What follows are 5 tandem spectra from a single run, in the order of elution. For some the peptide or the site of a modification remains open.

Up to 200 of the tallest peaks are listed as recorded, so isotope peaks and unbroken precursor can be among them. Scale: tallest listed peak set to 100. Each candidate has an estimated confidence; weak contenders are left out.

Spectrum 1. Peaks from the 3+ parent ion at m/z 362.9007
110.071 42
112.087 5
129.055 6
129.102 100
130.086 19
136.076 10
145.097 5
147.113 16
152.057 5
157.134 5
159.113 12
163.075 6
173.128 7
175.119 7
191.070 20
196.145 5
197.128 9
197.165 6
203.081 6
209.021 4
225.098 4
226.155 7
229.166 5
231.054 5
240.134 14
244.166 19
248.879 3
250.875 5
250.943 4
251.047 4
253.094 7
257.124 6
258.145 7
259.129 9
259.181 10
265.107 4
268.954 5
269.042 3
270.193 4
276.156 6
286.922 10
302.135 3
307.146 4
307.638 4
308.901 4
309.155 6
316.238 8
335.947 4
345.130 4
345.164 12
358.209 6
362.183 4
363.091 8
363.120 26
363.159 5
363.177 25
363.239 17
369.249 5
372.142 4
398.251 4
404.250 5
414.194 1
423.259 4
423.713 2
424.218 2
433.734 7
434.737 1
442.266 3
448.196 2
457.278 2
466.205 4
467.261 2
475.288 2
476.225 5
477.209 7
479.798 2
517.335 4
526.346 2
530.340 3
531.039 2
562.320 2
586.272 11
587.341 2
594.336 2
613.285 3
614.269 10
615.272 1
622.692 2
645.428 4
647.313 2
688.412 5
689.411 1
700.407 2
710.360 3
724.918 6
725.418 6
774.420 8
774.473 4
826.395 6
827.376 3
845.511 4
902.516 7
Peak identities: 147.113 [y1+], 276.156 [y2+], 404.250 [y3+], 517.335 [y4+], 645.428 [y5+], 774.473 [y6+], 845.511 [y7+], 423.259 [y7++], 479.798 [y8++], 442.266 [b4+], 129.102 [y1-H2O+], 130.086 [y1-NH3+], 258.145 [y2-H2O+], 259.129 [y2-NH3+]
Sequence: KIAEKIKEK 0.90
Chemical formula: C49H91N13O14 | Calculated monoisotopic mass: 1085.6808 Da | Share of listed intensity explained: 25% | Protein: Eukaryotic translation initiation factor 3 subunit J (EIF3J, O75822) | Residues: 76-84 | Residues the ladder does not order: none

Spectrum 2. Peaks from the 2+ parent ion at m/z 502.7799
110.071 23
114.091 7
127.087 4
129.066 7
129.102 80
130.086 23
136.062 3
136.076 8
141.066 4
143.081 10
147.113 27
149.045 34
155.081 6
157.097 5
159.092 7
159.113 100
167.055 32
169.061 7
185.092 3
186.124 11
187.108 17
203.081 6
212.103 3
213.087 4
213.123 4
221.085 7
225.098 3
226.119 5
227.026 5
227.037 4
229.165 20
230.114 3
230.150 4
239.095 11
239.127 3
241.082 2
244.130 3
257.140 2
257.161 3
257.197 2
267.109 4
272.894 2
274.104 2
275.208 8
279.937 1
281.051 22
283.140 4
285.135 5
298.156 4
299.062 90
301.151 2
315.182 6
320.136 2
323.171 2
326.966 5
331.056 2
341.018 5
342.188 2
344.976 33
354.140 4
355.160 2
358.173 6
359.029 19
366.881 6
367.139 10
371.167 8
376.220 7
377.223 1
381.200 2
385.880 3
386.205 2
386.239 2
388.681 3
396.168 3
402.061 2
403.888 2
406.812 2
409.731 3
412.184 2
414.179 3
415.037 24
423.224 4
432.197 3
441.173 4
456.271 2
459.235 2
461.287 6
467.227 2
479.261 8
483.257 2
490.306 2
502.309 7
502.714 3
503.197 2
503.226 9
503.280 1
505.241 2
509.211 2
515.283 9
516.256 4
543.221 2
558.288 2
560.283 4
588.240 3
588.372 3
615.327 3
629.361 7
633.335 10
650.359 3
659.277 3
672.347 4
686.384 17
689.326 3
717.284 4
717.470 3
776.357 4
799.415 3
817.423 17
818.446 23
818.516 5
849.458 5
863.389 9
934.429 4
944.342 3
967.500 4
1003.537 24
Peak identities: 147.113 [y1+], 275.208 [y2+], 461.287 [y3+], 633.335 [y5+], 818.446 [y7+], 409.731 [y7++], 187.108 [b2+], 244.130 [b3+], 129.102 [y1-H2O+], 130.086 [y1-NH3+], 257.197 [y2-H2O+], 615.327 [y5-H2O+], 226.119 [b3-H2O+], 159.113 [a2+], 301.151 [internal KGD], 358.173 [internal GKGD], 159.092 [imm W]
Sequence: SVGKGDWKK 0.90
Chemical formula: C45H73N13O13 | Calculated monoisotopic mass: 1003.5451 Da | Share of listed intensity explained: 30% | Protein: SAM and SH3 domain-containing protein 1 (SASH1, O94885) | Residues: 141-149 | Residues the ladder does not order: S1-V2, G5-D6
Further peaks fit a co-eluting peptide: AASSEHFEK/2 at m/z 503.24, with 143.081 [b2+], 230.114 [b3+], 423.224 [y3+], 560.283 [y4+], 689.326 [y5+], 776.357 [y6+], 863.389 [y7+], 934.429 [y8+]

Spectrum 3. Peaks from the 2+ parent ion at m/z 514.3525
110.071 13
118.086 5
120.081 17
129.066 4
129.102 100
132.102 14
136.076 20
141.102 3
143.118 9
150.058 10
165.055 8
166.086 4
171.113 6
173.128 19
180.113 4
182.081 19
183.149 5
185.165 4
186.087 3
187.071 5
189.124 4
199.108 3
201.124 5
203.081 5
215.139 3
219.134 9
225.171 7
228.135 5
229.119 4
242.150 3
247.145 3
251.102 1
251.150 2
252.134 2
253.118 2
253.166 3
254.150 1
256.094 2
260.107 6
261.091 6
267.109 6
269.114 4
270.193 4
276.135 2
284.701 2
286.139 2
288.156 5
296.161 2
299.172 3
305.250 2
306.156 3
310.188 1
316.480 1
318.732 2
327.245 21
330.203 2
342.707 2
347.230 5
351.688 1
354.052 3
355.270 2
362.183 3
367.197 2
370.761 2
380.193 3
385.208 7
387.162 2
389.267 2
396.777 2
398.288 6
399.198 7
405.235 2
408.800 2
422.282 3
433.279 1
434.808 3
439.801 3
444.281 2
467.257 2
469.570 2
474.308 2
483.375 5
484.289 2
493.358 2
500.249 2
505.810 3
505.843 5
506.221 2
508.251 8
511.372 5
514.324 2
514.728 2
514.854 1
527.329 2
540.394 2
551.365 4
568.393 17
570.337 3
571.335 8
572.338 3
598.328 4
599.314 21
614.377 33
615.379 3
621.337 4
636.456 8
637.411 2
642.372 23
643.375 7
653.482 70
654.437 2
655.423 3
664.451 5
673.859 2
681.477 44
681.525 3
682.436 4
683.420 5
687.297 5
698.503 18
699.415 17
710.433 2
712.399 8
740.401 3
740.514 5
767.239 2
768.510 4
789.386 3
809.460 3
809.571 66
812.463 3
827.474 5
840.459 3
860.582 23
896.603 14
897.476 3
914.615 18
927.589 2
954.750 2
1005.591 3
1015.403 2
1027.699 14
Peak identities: 132.102 [y1+], 219.134 [y2+], 347.230 [y3+], 270.193 [b2+], 398.288 [b3+], 511.372 [b4+], 568.393 [b5+], 284.701 [b5++], 681.477 [b6+], 809.571 [b7+], 896.603 [b8+], 201.124 [y2-H2O+], 330.203 [y3-NH3+], 253.166 [b2-NH3+], 493.358 [b4-H2O+], 551.365 [b5-NH3+], 664.451 [b6-NH3+], 396.777 [b7-NH3++], 439.801 [b8-H2O++], 483.375 [a4+], 540.394 [a5+], 653.482 [a6+], 505.843 [p-NH3++], 1027.699 [p+], 355.270 [internal IKL]
Sequence: RIKLGLKSL 0.70; RIKLGIKSL 0.25
The I/L forms fit the peaks equally well.

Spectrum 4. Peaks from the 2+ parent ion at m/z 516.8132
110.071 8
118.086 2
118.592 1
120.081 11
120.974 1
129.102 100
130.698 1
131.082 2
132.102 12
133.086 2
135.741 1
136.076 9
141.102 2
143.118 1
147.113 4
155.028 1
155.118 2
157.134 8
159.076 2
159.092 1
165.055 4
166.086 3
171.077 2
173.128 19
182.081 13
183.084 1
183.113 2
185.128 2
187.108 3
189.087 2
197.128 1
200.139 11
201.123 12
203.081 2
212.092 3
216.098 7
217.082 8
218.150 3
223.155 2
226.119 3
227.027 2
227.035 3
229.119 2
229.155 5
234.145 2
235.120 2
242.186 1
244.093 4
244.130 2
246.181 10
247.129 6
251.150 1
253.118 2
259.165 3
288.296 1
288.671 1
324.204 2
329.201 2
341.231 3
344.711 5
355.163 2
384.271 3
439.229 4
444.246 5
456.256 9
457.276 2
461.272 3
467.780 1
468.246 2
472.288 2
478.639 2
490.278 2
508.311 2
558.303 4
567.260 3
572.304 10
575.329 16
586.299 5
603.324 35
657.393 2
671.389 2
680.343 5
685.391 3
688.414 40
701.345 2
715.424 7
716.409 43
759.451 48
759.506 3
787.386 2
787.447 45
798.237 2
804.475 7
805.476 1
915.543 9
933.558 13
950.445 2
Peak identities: 118.086 [y1+], 246.181 [y2+], 185.128 [b2+], 341.231 [b3+], 456.256 [b4+], 603.324 [b5+], 716.409 [b6+], 787.447 [b7+], 915.543 [b8+], 229.155 [y2-NH3+], 472.288 [y8-H2O++], 324.204 [b3-NH3+], 439.229 [b4-NH3+], 586.299 [b5-NH3+], 157.134 [a2+], 575.329 [a5+], 688.414 [a6+], 759.451 [a7+], 120.081 [imm F]
Sequence: AIRDFIAKV 0.99
Chemical formula: C48H81N13O12 | Calculated monoisotopic mass: 1031.6128 Da | Share of listed intensity explained: 44% | Protein: Collagen alpha-3(VI) chain (COL6A3, P12111) | Residues: 463-471 | Residues the ladder does not order: A1-I2

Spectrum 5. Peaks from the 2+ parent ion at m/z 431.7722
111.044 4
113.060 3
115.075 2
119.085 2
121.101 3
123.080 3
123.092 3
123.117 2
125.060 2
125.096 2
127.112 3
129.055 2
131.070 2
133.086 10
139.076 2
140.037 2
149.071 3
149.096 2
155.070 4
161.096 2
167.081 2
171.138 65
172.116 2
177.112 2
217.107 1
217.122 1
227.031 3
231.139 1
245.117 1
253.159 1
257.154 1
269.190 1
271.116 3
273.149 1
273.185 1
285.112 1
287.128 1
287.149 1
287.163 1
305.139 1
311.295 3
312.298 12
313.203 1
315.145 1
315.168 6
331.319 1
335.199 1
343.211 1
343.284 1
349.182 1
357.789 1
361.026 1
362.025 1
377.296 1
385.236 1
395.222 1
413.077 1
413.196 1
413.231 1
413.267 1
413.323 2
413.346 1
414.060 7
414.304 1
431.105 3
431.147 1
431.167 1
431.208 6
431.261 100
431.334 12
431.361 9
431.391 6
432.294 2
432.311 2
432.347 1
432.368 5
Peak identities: no ion series assigned
Sequence: no confident match

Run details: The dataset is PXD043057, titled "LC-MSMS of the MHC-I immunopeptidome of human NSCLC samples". This sample is of Homo sapiens origin. Conditions of this sample: material: lung tumor tissue; clinical group: non-small cell lung carcinoma; extract: MHC class I immunoprecipitation (W6/32), eluted peptides. The peptides under study were measured in the absence of a protease digestion step. Data were collected on orbitrap.